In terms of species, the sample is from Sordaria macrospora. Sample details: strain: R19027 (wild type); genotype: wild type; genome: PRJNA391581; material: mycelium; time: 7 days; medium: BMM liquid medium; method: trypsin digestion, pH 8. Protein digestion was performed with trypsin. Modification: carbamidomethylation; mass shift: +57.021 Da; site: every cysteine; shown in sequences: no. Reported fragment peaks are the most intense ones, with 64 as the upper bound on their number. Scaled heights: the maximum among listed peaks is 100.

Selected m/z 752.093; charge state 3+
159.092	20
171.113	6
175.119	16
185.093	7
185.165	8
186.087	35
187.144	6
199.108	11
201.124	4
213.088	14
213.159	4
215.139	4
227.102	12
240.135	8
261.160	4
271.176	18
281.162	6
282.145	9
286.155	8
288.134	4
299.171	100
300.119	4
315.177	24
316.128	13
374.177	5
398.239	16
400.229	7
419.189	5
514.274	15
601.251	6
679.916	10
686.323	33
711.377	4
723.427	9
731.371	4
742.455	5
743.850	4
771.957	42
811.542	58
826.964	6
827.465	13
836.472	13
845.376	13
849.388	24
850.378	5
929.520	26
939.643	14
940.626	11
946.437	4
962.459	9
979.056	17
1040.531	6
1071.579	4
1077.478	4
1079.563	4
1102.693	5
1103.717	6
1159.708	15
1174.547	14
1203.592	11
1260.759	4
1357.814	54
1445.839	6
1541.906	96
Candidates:
* NALVWEPSPTGYKPTLVLLR | secure, 99%
Mods: none
Calculated monoisotopic mass: 2253.2521 Da
Share of listed intensity explained: 60%
Backbone bonds with an ion: 11 of 19
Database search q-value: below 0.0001
Organism: Sordaria macrospora
Observed mass: 2253.257 Da
Order not shown by the fragments: N1-A2, W5-E6, P7-S8, P14-L19
Identified fragments: 159.092 imm(W), 171.113 internal-PT-CO, 175.119 y_1+, 185.093 internal-PS, 185.165 internal-LV-CO, 186.087 b_2+, 187.144 internal-TL-CO, 199.108 internal-PT, 213.159 internal-LV, 215.139 internal-TL, 227.102 internal-EP, 271.176 a_3+, 281.162 b_3-H2O+, 282.145 b_3-NH3+, 286.155 internal-VW, 288.134 internal-WE-CO, 299.171 b_3+, 316.128 internal-WE, 398.239 b_4+, 419.189 internal-PTGY, 811.542 y_7+, 826.964 y_15-H2O++, 827.465 y_15-NH3++, 939.643 y_8+, 1102.693 y_9+, 1159.708 y_10+, 1260.759 y_11+, 1357.814 y_12+, 1541.906 y_14+